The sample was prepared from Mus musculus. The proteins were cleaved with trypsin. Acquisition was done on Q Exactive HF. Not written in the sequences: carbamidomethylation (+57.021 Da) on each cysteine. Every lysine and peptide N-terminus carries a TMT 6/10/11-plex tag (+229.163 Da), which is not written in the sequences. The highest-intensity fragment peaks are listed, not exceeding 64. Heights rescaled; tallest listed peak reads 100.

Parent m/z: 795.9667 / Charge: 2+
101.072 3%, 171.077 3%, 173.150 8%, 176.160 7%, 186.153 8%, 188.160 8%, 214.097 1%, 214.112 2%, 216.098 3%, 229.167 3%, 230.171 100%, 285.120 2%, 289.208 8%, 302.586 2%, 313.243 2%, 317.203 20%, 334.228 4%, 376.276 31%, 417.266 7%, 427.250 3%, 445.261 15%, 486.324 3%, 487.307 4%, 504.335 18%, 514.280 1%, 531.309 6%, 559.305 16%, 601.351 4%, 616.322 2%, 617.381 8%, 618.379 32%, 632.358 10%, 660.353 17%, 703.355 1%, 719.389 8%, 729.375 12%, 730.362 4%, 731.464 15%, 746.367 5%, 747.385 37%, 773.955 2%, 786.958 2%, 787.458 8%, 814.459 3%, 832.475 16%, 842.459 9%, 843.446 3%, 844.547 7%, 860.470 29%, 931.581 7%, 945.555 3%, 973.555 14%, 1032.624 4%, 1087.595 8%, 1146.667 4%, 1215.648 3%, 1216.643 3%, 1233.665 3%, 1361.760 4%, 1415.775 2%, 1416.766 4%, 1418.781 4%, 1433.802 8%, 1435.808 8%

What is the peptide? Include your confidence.
#1 SQNTSLINQK (prob. 99%)

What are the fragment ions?
intact tag at 230.171; b5 at 747.385; y3 at 618.379; y1 at 376.276; b6 at 860.470; b1 at 317.203; y2 at 504.335; b4 at 660.353; b3 at 559.305; a6 at 832.475; b2 at 445.261; y4 at 731.464; b7 at 973.555; b5-H2O at 729.375; a4 at 632.358; b6-H2O at 842.459; a1 at 289.208; b8 at 1087.595; a5 at 719.389; precursor-NH3(2+) at 787.458; a2 at 417.266; y5 at 844.547; y6 at 931.581; a3 at 531.309; y7 at 1032.624; y2-NH3 at 487.307; b5-NH3 at 730.362; y3-NH3 at 601.351; y8 at 1146.667; b6-NH3 at 843.446; b9 isotope at 1216.643; a7 at 945.555; NT internal at 216.098; b2-H2O at 427.250; imm Q at 101.072; b9 at 1215.648; y2-H2O at 486.324; precursor-H2O(2+) at 786.958

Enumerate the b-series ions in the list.
b1, b2, b3, b4, b5, b6, b7, b8 and b9.